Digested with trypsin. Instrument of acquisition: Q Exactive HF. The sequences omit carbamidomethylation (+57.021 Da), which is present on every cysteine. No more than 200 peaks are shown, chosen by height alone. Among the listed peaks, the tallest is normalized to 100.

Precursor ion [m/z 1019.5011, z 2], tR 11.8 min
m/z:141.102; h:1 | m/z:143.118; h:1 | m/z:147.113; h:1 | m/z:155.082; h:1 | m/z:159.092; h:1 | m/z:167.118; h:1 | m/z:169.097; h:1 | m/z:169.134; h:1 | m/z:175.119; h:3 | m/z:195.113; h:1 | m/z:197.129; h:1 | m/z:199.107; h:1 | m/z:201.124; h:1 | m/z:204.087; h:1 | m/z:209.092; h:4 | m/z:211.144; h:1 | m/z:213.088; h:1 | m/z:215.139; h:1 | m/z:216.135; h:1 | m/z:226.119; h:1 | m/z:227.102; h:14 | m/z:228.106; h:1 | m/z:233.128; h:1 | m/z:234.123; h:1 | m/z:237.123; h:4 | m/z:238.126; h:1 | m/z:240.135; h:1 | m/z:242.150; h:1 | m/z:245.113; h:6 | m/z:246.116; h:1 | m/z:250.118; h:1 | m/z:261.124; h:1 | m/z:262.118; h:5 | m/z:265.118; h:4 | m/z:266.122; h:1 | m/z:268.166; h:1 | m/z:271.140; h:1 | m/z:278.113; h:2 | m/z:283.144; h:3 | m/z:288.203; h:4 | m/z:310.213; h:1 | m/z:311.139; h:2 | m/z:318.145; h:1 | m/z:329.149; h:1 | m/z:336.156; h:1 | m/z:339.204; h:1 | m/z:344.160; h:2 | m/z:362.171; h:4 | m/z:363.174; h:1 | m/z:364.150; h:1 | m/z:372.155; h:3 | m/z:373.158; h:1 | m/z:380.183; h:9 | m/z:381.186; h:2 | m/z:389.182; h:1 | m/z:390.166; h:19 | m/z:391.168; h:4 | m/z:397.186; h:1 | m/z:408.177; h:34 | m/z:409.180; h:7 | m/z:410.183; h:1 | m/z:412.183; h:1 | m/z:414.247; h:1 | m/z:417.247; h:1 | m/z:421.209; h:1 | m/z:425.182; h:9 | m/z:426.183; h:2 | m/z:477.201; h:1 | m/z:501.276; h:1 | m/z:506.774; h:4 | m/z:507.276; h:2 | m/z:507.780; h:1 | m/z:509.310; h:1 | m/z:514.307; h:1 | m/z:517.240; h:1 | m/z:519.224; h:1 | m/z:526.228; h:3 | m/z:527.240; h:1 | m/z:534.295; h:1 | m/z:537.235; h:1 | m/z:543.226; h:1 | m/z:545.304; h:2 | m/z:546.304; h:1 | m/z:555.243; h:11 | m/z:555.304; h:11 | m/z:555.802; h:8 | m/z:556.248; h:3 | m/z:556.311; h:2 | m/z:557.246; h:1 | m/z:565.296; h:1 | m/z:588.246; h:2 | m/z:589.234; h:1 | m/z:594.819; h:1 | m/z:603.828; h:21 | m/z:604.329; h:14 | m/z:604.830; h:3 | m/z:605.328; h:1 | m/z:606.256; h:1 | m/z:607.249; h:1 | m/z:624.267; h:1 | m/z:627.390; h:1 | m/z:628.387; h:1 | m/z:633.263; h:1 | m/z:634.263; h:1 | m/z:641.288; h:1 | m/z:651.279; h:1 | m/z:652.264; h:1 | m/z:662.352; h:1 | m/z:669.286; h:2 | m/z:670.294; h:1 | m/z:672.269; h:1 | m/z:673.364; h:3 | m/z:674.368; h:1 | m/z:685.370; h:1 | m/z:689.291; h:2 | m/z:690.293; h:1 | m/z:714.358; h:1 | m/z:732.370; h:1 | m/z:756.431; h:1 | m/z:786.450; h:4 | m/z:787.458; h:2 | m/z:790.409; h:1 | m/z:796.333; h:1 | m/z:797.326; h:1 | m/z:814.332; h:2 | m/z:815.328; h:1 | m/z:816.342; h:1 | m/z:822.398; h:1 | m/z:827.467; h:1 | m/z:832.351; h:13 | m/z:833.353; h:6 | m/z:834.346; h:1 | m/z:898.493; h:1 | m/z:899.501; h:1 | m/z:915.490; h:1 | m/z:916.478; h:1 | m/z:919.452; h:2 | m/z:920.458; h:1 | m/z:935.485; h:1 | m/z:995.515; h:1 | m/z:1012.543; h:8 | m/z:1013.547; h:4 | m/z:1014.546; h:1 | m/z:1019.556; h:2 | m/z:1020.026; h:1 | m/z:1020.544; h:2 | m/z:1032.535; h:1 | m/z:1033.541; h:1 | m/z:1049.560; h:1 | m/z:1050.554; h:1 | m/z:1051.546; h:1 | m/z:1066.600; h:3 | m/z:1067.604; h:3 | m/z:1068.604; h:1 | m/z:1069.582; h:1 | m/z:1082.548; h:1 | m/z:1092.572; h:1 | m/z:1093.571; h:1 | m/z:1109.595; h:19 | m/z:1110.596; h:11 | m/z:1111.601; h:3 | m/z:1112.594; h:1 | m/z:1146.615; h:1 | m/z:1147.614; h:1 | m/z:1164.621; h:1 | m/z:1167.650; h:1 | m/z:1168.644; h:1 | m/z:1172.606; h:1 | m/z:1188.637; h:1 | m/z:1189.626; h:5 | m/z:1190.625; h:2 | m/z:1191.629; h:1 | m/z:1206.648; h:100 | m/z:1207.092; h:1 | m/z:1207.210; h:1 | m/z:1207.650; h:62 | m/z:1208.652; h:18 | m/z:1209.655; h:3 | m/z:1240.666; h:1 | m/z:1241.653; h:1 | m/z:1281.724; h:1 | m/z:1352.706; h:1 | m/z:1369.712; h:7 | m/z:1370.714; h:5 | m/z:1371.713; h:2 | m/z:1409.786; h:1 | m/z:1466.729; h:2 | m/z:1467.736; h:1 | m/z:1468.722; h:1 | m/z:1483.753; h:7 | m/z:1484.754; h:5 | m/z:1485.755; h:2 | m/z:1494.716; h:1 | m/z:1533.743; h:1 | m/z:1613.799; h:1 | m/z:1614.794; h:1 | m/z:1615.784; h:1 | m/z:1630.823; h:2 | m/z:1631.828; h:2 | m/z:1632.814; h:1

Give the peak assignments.
y1 +R (175.119) | y2 +L (288.203) | y3 +E (417.247) | y4 +Q (545.304) | y5 +Q (673.364) | y6 +L (786.450) | y7 +E (915.490) | y8 +P (1012.543) | y8++ (506.774) | y9 +P (1109.595) | y9++ (555.304) | y10 +P (1206.648) | y10++ (603.828) | y11 +Y (1369.712) | y12 +N (1483.753) | y13 +F (1630.823) | b2 +[Acetyl]-TT (245.113) | b3 +Y (408.177) | b4 +F (555.243) | b5 +N (669.286) | b6 +Y (832.351) | y8-NH3 (995.515) | y9-NH3 (1092.572) | y10-H2O (1188.637) | y10-NH3 (1189.626) | y10-H2O++ (594.819) | y12-NH3 (1466.729) | y13-NH3 (1613.799) | b2-H2O (227.102) | b3-H2O (390.166) | b4-H2O (537.235) | b5-H2O (651.279) | b5-NH3 (652.264) | a3 (380.183) | int PP-CO (167.118) | int PP (195.113) | int YP-CO (233.128) | int FN-CO (234.123) | int TY-CO (237.123) | int LQ (242.150) | int NY-CO (250.118) | int YP (261.124) | int FN (262.118) | int TY (265.118) | int NY (278.113) | int YF-CO (283.144) | int YF (311.139) | int PPPE (421.209) | int YFN (425.182) | int TYFN (526.228) | int PPPEL (534.295) | int PPELQ (565.296) | int YFNY (588.246) | int PPPELQ (662.352) | b2-H2O 13C (228.106) | int TY-CO 13C (238.126) | b2 13C (246.116) | int TY 13C (266.122) | a3 13C (381.186) | b3-H2O 13C (391.168) | b3 13C (409.180) | b3 13C2 (410.183) | int YFN 13C (426.183) | y8++ 13C (507.276) | y8++ 13C2 (507.780) | y4 13C (546.304) | y9++ 13C (555.802) | b4 13C (556.248) | b4 13C2 (557.246) | y10++ 13C (604.329) | y10++ 13C2 (604.830) | y10++ 13C3 (605.328) | b5 13C (670.294) | y5 13C (674.368) | y6 13C (787.458) | b6 13C (833.353) | y8 13C (1013.547) | y8 13C2 (1014.546) | y9-NH3 13C (1093.571) | y9 13C (1110.596) | y9 13C2 (1111.601) | y10-NH3 13C (1190.625) | y10-NH3 13C2 (1191.629) | y10 13C (1207.650) | y10 13C2 (1208.652) | y10 13C3 (1209.655) | y11 13C (1370.714) | y11 13C2 (1371.713) | y12-NH3 13C (1467.736) | y12 13C (1484.754) | y12 13C2 (1485.755) | y13-NH3 13C (1614.794) | y13-NH3 13C2 (1615.784) | y13 13C (1631.828)

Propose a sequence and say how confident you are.
[Acetyl]-TTYFNYPPPELQQELR
Confidence: secure, 99%
Could also be: none